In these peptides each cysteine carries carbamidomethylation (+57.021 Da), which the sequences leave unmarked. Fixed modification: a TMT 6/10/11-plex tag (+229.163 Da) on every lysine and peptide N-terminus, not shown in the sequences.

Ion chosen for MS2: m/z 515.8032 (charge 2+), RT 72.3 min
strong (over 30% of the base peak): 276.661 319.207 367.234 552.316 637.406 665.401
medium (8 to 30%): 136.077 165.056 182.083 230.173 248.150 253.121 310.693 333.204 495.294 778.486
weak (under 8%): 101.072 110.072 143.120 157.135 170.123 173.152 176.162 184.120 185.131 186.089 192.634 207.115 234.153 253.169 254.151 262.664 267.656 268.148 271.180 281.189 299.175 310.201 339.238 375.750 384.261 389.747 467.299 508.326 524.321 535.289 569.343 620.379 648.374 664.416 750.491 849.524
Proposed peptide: HQGILAY
Confidence in the match: high, 99%
Not ruled out: none close
Precursor mass error: +10.5 ppm | Explained intensity: 60% | Backbone bonds with an ion: 6 of 6 | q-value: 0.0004 | Protein's organism: Desulfitobacterium hafniense | Observed mass: 1029.592 Da | Order not shown by the fragments: none
Assigned peaks: 101.07 [Q immonium], 110.07 [H immonium], 136.08 [Y immonium], 157.14 [internal LA-CO], 182.08 [y1], 185.13 [internal LA], 186.09 [internal QG], 230.17 [cleaved tag], 253.12 [y2], 299.18 [internal QGI], 333.20 [b4++], 339.24 [a1], 367.23 [b1], 389.75 [b5++], 467.30 [a2], 495.29 [b2], 524.32 [a3], 535.29 [b3-NH3], 552.32 [b3], 637.41 [a4], 648.37 [b4-NH3], 665.40 [b4], 750.49 [a5], 778.49 [b5], 849.52 [b6]

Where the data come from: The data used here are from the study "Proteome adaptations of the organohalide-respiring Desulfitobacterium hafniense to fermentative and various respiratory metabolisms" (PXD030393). organism=Desulfitobacterium hafniense DCB-2. Recorded for this sample: strain: DCB-2; material: cells; extract: OFF-Gel peptide fraction; fraction: 09. Enzyme: trypsin. Fragment spectra were generated by HCD and measured on Orbitrap Fusion Lumos.